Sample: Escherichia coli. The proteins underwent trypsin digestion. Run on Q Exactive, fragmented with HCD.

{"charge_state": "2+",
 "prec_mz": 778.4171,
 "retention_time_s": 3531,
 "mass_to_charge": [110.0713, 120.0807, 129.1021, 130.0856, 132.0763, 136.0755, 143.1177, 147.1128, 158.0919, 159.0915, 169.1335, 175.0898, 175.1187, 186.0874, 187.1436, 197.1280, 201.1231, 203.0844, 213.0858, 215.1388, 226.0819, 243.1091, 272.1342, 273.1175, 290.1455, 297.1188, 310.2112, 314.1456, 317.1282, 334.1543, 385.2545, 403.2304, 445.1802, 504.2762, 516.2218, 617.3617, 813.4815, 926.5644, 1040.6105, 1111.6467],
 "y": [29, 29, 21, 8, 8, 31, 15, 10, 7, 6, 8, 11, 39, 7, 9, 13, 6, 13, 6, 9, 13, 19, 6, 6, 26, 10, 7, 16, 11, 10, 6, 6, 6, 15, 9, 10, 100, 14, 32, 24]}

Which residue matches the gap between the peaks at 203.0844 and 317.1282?
The peaks are 114.0438 apart, matching asparagine (N) with residue mass 114.0429.

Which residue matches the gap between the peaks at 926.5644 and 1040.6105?
That is a gap of 114.0461, so it matches asparagine (N) (residue mass 114.0429).

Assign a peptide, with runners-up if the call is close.
MANQANIPVITLDR - 99%

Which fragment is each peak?
y1-NH3 = 158.0919; int(PV-CO) = 169.1335; a2 = 175.0898; y1 = 175.1187; int(AN) = 186.0874; int(IT-CO) = 187.1436; int(PV) = 197.1280; b2 = 203.0844; int(IT) = 215.1388; int(NQ) = 243.1091; y2-H2O = 272.1342; y2-NH3 = 273.1175; y2 = 290.1455; int(IPV) = 310.2112; int(ANQ) = 314.1456; b3 = 317.1282; y3 = 403.2304; y4 = 504.2762; b5 = 516.2218; y5 = 617.3617; y7 = 813.4815; y8 = 926.5644; y9 = 1040.6105; y10 = 1111.6467

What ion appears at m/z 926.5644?
m/z 926.5644 represents y8, namely the last 8 residues (IPVITLDR), charge 1+.